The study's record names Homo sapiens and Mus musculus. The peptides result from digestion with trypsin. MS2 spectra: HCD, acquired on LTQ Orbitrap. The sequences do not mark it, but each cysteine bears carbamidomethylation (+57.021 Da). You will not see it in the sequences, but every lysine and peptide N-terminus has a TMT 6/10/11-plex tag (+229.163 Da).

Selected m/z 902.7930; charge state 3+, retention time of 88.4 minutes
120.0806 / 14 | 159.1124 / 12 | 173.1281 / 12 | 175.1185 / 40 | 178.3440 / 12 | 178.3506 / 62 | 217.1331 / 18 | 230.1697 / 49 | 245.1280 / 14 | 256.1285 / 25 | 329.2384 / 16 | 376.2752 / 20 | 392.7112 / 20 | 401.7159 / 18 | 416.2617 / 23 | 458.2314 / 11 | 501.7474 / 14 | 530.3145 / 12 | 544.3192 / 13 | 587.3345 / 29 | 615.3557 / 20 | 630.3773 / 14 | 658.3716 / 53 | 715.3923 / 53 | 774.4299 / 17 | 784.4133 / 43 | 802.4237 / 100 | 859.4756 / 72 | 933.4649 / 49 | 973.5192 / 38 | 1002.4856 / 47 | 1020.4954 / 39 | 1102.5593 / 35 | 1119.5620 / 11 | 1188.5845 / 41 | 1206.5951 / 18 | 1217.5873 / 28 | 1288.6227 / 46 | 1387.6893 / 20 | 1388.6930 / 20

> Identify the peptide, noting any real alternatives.
VSNGAGSMSVSLVADENPFAQGALR - 99%

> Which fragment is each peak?
120.0806  immonium F
175.1185  y1
217.1331  internal PF-CO
230.1697  tag ion
245.1280  internal PF
329.2384  b1
416.2617  y4
530.3145  b3
544.3192  y5
587.3345  b4
615.3557  y6
630.3773  a5
658.3716  b5
715.3923  b6
774.4299  a7
784.4133  b7-H2O
802.4237  b7
859.4756  y8
933.4649  b8
973.5192  y9
1002.4856  b9-H2O
1020.4954  b9
1102.5593  y10
1119.5620  b10
1188.5845  b11-H2O
1206.5951  b11
1217.5873  y11
1288.6227  y12
1387.6893  y13
1388.6930  y13 M+1

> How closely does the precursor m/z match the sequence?
Using the theoretical m/z of 902.7955, one obtains an error of -2.7 ppm.

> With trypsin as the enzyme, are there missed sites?
The peptide contains none.

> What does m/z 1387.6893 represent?
The peak at m/z 1387.6893 is assigned to y13, which represents the last 13 residues (VADENPFAQGALR), charge 1+.

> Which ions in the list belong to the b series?
b1, b3, b4, b5, b6, b7, b8, b9, b10 and b11.